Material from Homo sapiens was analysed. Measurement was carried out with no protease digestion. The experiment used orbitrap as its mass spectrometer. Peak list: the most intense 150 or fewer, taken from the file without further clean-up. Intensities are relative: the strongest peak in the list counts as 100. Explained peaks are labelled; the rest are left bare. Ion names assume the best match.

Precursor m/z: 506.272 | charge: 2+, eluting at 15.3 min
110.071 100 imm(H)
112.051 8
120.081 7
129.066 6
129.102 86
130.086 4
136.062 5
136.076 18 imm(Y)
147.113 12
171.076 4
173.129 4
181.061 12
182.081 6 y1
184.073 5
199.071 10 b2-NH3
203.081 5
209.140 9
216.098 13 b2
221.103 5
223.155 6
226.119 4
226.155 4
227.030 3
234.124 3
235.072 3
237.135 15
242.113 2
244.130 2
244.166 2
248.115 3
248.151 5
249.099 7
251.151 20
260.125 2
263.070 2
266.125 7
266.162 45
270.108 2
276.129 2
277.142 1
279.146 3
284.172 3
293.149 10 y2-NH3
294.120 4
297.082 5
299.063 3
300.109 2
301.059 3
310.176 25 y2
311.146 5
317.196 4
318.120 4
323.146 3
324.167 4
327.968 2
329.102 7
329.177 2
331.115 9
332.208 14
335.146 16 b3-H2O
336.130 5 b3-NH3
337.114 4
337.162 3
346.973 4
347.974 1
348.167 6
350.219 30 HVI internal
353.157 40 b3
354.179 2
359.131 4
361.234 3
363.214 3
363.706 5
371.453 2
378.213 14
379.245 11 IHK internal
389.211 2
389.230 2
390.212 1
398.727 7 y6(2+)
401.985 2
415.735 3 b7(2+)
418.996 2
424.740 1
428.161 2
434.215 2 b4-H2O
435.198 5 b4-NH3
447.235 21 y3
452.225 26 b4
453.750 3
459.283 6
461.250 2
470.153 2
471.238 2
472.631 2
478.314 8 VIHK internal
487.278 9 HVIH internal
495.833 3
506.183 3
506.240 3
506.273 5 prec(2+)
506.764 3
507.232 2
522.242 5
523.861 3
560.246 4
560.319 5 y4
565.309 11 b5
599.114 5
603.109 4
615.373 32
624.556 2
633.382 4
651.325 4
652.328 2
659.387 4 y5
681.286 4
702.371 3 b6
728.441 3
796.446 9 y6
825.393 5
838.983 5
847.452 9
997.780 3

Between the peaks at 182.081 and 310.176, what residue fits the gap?
gap=128.095; residue=lysine (K); residue mass=128.095

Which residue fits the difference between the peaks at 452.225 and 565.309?
Gap 113.084: leucine or isoleucine (L/I), residue mass 113.084.

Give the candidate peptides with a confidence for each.
  SQHVIHKY, confident, 99%